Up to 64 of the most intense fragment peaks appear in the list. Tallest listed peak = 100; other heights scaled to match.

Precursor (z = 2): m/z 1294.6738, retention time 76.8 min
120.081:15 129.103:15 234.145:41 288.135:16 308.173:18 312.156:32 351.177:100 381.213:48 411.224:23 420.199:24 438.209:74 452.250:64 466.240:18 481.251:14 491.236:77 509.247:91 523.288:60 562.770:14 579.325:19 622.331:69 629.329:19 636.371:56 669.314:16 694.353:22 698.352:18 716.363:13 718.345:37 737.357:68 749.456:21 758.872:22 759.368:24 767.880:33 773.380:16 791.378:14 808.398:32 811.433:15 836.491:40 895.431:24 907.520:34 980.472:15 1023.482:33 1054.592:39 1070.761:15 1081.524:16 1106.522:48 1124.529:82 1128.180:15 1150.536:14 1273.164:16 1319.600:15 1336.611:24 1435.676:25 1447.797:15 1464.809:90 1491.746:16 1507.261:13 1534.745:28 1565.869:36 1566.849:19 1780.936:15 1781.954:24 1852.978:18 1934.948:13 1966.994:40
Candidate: [+43.0058]-GIHSAIDASQTPDVVFASILAAFSK
Confidence: 0.99
Other contenders: none
Error: +1.9 ppm
Bond coverage: 20 of 24
Organism: Homo sapiens
Observed mass: 2587.333 Da
Residues whose order the peaks leave open: G1-H3, P12-D13, S24-K25
Fragment annotation: 234.145 y(2), 381.213 y(3), 452.250 y(4), 523.288 y(5), 636.371 y(6), 749.456 y(7), 836.491 y(8), 907.520 y(9), 1054.592 y(10), 1464.809 y(14), 1565.869 y(15), 1780.936 y(17), 1966.994 y(19), 351.177 b(3), 438.209 b(4), 509.247 b(5), 622.331 b(6), 737.357 b(7), 808.398 b(8), 895.431 b(9), 1023.482 b(10), 1124.529 b(11), 1336.611 b(13), 1435.676 b(14), 718.345 b(14)++, 1534.745 b(15), 767.880 b(15)++, 129.103 y(1)-H2O, 420.199 b(4)-H2O, 491.236 b(5)-H2O, 1106.522 b(11)-H2O, 758.872 b(15)-H2O++, 759.368 b(15)-NH3++, 1934.948 b(19)-H2O, 481.251 a(5), 312.156 int(PDV), 411.224 int(PDVV), 629.329 int(PDVVFA), 120.081 imm. F, 1781.954 y(17) isotope

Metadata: Organism(s): Homo sapiens. Experimental condition: clinical group: histologically normal; time: adult; material: natural killer cells; extract: basic reversed-phase peptide fractionation; method: basic reversed-phase fractionation, LTQ Orbitrap Elite; fraction: 01. Enzyme: trypsin. Fragmentation method: HCD.